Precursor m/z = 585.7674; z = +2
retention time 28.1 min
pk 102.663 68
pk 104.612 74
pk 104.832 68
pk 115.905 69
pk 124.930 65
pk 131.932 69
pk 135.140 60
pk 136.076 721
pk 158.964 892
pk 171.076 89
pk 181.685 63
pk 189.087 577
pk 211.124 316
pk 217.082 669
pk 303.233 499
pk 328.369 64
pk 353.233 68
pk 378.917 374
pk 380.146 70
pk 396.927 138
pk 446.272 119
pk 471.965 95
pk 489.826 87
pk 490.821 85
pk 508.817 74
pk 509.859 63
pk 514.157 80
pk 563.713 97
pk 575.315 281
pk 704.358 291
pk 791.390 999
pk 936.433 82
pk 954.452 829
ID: SEYSEEVATR (prob. 99%)
Modifications: none; Precursor error: +0.2 ppm; Matched intensity: 56%; Cleavages seen: 5 of 9; From protein: ATP-dependent zinc metalloprotease FtsH 2 (ftsH2, Q55700); Species: Synechocystis sp.; Observed mass: 1169.520 Da; Order not shown by the fragments: S1-E2, V7-R10
Fragment annotation: y4 at 446.272, y5 at 575.315, y6 at 704.358, y7 at 791.390, y8 at 954.452, b2 at 217.082, b3 at 380.146, a2 at 189.087, imm. Y at 136.076

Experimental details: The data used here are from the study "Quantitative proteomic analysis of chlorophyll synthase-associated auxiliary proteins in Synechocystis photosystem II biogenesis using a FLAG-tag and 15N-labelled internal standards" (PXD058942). The sample was obtained from Synechocystis sp. PCC 6803. The enzyme used for digestion was trypsin. Measured on Q Exactive HF.